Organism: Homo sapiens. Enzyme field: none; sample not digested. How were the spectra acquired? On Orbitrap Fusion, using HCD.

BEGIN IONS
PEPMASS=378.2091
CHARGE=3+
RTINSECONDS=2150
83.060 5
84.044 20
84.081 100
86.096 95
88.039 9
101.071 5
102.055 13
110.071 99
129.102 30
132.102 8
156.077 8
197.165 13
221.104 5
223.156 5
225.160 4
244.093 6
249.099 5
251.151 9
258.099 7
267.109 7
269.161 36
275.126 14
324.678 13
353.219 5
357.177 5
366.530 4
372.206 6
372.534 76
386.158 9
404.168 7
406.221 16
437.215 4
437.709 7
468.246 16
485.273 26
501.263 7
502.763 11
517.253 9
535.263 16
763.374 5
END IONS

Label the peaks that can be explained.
{"E-H2O immonium": 84.044, "K-NH3 immonium": 84.081, "L/I immonium": 86.096, "D immonium": 88.039, "Q immonium": 101.071, "E immonium": 102.055, "H immonium": 110.071, "y1": 132.102, "b2-NH3": 225.160, "int. QD": 244.093, "int. EH-H2O": 249.099, "y2-H2O": 251.151, "int. EH": 267.109, "y2": 269.161, "int. HH": 275.126, "y5++": 324.678, "b3-NH3": 353.219, "int. IQD": 357.177, "prec-H2O+++": 372.206, "prec-NH3+++": 372.534, "int. EHH-H2O": 386.158, "int. EHH": 404.168, "y3": 406.221, "y7-H2O++": 437.215, "y7-NH3++": 437.709, "b4-NH3": 468.246, "b4": 485.273, "b8++": 501.263, "y8++": 502.763, "y4-H2O": 517.253, "y4": 535.263, "y6": 763.374}

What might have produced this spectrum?
KIQDLEHHL
Estimated confidence: 99%

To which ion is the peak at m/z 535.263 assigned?
The annotation at m/z 535.263 is y4, which stands for the last 4 residues (EHHL), charge 1+.

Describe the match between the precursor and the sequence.
A theoretical m/z of 378.2085 puts the error at +1.6 ppm.

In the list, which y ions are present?
y1, y2, y3, y4, y5, y6 and y8.

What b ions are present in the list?
b4 and b8.